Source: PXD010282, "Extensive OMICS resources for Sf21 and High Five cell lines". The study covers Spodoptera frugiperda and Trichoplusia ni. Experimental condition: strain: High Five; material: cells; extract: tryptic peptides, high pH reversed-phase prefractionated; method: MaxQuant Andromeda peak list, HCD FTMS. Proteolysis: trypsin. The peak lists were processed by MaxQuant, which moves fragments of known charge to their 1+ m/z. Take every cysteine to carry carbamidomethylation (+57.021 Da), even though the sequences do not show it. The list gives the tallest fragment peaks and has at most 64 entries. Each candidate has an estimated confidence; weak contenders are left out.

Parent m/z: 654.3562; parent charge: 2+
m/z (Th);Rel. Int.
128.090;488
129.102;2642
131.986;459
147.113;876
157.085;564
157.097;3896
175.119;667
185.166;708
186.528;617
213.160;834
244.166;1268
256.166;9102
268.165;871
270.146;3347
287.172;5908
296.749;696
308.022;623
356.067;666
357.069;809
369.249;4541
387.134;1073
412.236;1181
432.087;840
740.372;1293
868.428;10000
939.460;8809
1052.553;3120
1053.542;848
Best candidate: (carb)-IVLAGAGGVDHQK
Confidence in the match: 90%
Modified residues: carbamylation on the N-terminus | Chemical formula: C56H94N18O18 | Theoretical neutral mass: 1306.6993 Da | Matched intensity: 69% | Backbone bonds with an ion: 6 of 12 | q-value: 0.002 | Residues the ladder does not order: G5-A6, G7-Q12
Annotation: 147.113 [y_1 +K], 740.372 [y_7], 868.428 [y_9 +GA], 939.460 [y_10 +A], 1052.553 [y_11 +L], 157.097 [b_1 +(carb)-I], 256.166 [b_2 +V], 369.249 [b_3 +L], 129.102 [a_1], 185.166 [int VL-CO], 213.160 [int VL]